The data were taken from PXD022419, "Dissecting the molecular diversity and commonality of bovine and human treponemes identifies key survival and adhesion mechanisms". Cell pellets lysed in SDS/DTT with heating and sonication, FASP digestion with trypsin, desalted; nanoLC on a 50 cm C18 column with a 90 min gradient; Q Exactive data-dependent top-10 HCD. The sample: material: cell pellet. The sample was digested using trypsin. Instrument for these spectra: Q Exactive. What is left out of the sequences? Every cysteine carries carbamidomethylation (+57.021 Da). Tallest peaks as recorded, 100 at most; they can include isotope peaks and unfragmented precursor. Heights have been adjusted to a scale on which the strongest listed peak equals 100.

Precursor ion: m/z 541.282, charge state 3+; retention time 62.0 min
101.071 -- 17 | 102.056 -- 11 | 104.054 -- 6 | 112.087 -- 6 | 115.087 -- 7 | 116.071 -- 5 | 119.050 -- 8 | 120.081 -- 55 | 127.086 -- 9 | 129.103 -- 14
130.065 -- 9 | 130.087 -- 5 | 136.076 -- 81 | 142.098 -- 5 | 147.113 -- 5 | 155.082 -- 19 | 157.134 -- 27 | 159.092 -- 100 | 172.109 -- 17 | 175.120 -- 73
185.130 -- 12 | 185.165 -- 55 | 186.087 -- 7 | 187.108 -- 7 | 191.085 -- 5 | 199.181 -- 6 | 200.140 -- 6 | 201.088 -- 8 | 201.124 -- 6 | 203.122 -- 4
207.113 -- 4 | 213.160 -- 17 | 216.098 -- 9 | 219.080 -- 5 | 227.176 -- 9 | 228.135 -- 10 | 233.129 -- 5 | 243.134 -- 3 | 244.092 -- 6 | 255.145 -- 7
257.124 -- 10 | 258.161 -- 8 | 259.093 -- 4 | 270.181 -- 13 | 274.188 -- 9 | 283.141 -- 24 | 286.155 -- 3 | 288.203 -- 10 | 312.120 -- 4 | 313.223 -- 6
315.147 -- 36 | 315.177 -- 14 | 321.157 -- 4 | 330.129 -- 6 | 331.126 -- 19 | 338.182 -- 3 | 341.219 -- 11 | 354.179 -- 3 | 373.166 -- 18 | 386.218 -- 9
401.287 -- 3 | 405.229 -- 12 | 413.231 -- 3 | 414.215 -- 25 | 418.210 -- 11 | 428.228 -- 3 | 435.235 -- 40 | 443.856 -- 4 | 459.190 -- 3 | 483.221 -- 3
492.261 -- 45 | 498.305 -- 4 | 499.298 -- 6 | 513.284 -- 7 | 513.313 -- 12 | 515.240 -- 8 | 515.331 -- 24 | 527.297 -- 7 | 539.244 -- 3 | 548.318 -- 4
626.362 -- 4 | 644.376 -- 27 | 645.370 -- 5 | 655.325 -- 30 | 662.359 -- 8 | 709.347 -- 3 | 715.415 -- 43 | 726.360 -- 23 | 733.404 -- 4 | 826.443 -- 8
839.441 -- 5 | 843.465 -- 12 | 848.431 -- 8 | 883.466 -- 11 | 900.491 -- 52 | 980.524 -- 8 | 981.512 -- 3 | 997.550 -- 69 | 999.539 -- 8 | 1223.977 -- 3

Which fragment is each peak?
imm E: 102.06
imm R-NH3: 112.09
imm F: 120.08
imm Y: 136.08
a2: 157.13
y1: 175.12
b2: 185.13
internal EEA-H2O: 312.12
y2-NH3: 321.16
internal EEA: 330.13
y2: 338.18
y3-NH3: 418.21
y3: 435.24
y4: 548.32
y5: 662.36
y6: 733.40
y7: 848.43

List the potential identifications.
AIEEAFLDANIPYR
Confidence in the match: confident, 99%
Next best: none
Likely also present: IVGAWVPGQAENLLR [z=3] - b2 213.16, b3 270.18, y2 288.20, b4 341.22, y3 401.29, y4 515.33, b5 527.30, y5 644.38, y6 715.42, y7 843.47, y8 900.49, y9 997.55